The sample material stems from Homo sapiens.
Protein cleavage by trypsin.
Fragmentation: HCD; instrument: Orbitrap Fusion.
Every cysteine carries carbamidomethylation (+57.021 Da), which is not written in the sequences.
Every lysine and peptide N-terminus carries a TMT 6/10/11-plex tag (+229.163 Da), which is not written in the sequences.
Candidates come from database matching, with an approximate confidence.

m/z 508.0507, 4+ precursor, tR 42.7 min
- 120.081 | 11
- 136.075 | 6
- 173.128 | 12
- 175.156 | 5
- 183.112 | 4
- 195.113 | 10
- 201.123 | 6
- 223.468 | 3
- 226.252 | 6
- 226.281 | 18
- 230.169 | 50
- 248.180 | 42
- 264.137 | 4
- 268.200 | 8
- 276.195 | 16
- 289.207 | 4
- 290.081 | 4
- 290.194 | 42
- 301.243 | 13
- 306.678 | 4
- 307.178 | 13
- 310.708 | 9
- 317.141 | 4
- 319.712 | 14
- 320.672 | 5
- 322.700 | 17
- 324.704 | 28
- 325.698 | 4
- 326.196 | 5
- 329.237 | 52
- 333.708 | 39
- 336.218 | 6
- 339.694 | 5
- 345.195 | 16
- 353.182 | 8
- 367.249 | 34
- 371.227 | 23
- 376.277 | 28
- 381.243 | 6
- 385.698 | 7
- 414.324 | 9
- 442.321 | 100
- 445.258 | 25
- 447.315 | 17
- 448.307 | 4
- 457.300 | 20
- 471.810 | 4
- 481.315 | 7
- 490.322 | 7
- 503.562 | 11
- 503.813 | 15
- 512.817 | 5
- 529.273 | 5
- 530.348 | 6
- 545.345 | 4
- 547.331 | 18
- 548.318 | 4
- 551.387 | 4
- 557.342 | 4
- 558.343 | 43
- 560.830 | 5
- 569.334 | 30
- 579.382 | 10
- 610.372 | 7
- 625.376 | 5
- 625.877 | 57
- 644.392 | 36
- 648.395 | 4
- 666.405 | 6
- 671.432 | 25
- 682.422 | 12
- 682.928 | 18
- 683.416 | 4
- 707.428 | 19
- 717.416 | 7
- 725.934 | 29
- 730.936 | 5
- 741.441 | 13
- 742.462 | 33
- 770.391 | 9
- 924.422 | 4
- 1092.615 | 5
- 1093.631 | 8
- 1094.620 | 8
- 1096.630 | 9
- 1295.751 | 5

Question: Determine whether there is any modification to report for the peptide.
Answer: The answer is no.

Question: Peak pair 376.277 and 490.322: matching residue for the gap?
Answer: The difference is 114.045, which corresponds to asparagine (N), residue mass 114.043.

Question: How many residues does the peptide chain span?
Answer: 16 residues in total.

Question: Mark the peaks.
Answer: 230.169: cleaved tag, 289.207: a1, 322.700: y4++, 353.182: int PPSA, 371.227: y5++, 376.277: y1, 445.258: b2, 490.322: y2, 530.348: a3, 547.331: y3, 558.343: b3, 644.392: y4, 671.432: b4, 741.441: y5, 742.462: b5, 1093.631: y9

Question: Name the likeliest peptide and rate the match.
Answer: SQLLAPPPPSAPPGNK
Certainty: secure, 99%

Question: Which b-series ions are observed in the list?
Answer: b2, b3, b4 and b5.

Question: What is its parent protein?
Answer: YLP motif-containing protein 1 (YLPM1, P49750), residues 242 to 257.

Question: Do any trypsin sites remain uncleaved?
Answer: None were missed.

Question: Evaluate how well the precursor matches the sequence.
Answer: Theoretical m/z 508.0516; mass error -1.8 ppm.